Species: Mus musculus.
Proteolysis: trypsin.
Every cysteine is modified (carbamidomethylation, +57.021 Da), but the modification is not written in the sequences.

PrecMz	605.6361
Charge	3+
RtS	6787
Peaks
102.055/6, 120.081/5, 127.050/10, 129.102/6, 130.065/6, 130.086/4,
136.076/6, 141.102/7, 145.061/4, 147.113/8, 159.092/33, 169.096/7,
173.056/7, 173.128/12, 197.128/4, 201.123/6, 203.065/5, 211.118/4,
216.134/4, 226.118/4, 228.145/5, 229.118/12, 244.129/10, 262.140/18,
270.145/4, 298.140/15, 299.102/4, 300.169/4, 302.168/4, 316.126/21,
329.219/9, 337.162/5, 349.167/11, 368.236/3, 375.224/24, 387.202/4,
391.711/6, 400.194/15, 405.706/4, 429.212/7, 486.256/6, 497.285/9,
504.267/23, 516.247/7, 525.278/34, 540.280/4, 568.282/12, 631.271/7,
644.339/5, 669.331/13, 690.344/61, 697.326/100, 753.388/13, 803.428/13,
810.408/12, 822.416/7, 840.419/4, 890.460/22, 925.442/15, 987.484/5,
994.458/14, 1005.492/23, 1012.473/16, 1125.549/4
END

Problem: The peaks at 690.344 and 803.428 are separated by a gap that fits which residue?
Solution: Measured gap 113.084 versus residue mass 113.084: a match to leucine or isoleucine (L/I).

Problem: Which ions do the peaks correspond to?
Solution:
147.11 → y(1) +K
262.14 → y(2) +S(fo)
375.22 → y(3) +I
504.27 → y(4) +E
690.34 → y(5) +W
803.43 → y(6) +L
890.46 → y(7) +S
1005.49 → y(8) +D
173.06 → b(2) +GD
400.19 → b(4) +AR
568.28 → b(6) +PA
697.33 → b(7) +E
349.17 → b(7)++
810.41 → b(8) +I
405.71 → b(8)++
925.44 → b(9) +D
1012.47 → b(10) +S
1125.55 → b(11) +L
129.10 → y(1)-H2O
130.09 → y(1)-NH3
244.13 → y(2)-H2O
486.26 → y(4)-H2O
337.16 → y(5)-NH3++
987.48 → y(8)-H2O
994.46 → b(10)-H2O
145.06 → a(2)
669.33 → a(7)
141.10 → internal PA-CO
169.10 → internal PA
173.13 → internal SL-CO
201.12 → internal SL
203.07 → internal DS
228.15 → internal AR
229.12 → internal ID
298.14 → internal PAE
300.17 → internal LW
316.13 → internal WE
387.20 → internal SLW
429.21 → internal LWE
516.25 → internal SLWE
102.06 → E immonium
159.09 → W immonium

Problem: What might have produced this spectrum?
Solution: GDARPAEIDSLWEIS(fo)K 0.90

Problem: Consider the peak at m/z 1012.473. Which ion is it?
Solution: The peak at m/z 1012.473 is b(10): the first 10 residues (GDARPAEIDS), charge 1+.

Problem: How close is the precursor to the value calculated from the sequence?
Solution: From the calculated m/z, 605.6355, an error of +1.0 ppm follows.